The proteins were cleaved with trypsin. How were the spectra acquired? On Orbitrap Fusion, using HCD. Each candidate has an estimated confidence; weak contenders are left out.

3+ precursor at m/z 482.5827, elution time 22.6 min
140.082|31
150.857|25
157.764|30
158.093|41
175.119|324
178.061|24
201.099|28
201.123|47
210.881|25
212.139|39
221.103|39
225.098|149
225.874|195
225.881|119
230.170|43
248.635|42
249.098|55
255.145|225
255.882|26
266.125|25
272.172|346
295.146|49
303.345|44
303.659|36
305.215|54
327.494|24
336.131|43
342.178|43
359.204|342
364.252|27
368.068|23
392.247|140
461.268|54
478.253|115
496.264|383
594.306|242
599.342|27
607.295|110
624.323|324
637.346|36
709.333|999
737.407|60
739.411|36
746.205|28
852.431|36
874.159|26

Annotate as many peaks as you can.
y1 +R	175.119
y2 +P	272.172
y3 +S	359.204
y4 +H	496.264
y4++	248.635
y5 +Q	624.323
y6 +I	737.407
y7 +D	852.431
b1 +(+304.21)-S	392.247
b3 +SD	594.306
b4 +D	709.333
y1-NH3	158.093
y2-NH3	255.145
y3-NH3	342.178
y4-H2O	478.253
y5-NH3	607.295
y5-H2O++	303.659
b2-H2O	461.268
a1	364.252
internal-HS	225.098
internal-QH	266.125
cleaved tag	305.215

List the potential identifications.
{"(+304.21)-SSDDIQHSPR": 0.99}

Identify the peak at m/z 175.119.
The ion observed at m/z 175.119 is y1. It represents the last residue (R), charge 1+.

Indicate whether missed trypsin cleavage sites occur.
None were missed.